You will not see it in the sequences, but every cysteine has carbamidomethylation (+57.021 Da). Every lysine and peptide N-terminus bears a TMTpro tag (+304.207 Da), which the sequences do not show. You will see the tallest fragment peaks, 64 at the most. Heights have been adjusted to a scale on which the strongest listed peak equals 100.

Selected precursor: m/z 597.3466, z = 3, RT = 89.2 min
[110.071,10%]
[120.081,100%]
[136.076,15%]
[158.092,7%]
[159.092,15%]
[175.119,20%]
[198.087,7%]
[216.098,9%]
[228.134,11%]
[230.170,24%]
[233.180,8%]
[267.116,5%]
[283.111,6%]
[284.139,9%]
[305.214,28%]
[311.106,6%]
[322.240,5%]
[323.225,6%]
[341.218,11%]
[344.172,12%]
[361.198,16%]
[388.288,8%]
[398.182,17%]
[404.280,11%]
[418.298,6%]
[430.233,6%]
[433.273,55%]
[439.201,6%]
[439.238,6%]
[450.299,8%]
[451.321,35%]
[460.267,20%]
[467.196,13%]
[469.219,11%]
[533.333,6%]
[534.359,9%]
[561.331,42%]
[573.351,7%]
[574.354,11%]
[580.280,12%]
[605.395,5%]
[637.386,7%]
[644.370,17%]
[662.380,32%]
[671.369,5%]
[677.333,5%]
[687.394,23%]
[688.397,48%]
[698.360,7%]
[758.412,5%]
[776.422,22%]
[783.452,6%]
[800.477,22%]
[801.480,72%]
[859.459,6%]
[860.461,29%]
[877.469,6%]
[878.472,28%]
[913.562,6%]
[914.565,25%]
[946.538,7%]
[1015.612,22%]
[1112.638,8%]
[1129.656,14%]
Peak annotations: b1 (433.273), b2 (561.331), b3 (662.380), intact tag (305.214), y5 (687.394), b4 (776.422), y6 (800.477), y1 (175.119), y3 (460.267), b3-H2O (644.370), y2 (361.198), immonium W (159.092), y2-NH3 (344.172), int. LLN (341.218), y4 (573.351), y1-NH3 (158.092), int. TNTL (430.233), y6-NH3 (783.452), b5 (877.469), a2 (533.333), y7 (913.562), b5-H2O (859.459), b4-H2O (758.412)
Rank 1: QQTNTLLNLVWR 0.99
Elemental formula: C74[13C]7H133N21[15N]2O22; Precursor mass error: +0.5 ppm; Bonds covered: 11 of 11; Source protein: Ubiquitin-protein ligase E3C (Ube3c, D3ZHB7); Position in protein: 403-414; Species: Rattus norvegicus; Observed mass: 1789.018 Da

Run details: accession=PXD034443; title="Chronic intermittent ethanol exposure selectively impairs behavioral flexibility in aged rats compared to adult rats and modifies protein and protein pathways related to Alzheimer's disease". Sample: Rattus norvegicus. Experimental condition: material: hippocampus; time: young adult (8 weeks old at start); tmt mix: ethanol gavage and water gavage rats; fraction: 18. The proteins underwent trypsin digestion. Instrument for these spectra: Q Exactive HF.